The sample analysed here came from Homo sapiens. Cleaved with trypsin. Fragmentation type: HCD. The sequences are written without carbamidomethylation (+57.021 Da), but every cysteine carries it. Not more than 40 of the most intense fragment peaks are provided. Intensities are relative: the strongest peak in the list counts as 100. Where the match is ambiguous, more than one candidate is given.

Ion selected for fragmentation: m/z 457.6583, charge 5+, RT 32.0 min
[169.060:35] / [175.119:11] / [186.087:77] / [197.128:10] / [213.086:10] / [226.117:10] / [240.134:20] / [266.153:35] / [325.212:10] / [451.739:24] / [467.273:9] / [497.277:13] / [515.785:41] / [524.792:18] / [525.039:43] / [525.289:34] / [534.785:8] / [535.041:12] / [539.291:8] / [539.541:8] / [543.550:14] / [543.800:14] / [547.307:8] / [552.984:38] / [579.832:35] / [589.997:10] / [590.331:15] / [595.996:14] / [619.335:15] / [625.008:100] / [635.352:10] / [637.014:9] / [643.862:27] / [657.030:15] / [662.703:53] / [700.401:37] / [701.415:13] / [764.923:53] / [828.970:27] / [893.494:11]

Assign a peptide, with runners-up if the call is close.
IGQLSEKEIQKKIEEERAR
Assignment confidence: firm
Other possibilities: n/a

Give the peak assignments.
625.01 y15^3; 186.09 int. GQ; 662.70 y16^3; 764.92 y12^2; 515.79 y8^2; 552.98 y13^3; 700.40 y11^2; 266.15 y4^2; 579.83 y9^2; 828.97 y13^2; 643.86 y10^2; 451.74 y7^2; 619.34 b11-17^2; 596.00 y14^3; 175.12 y1; 893.49 y14^2; 635.35 y10-17^2; 467.27 y11^3

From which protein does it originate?
Nexilin (NEXN, Q0ZGT2), residues 455 to 473.

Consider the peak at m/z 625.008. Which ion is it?
At m/z 625.008 the ion is y15^3, which denotes the last 15 residues (SEKEIQKKIEEERAR), charge 3+.

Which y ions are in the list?
y1, y4, y7, y8, y9, y10, y11, y12, y13, y14, y15 and y16.

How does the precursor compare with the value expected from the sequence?
Using the theoretical m/z of 457.6582, one obtains an error of +0.2 ppm.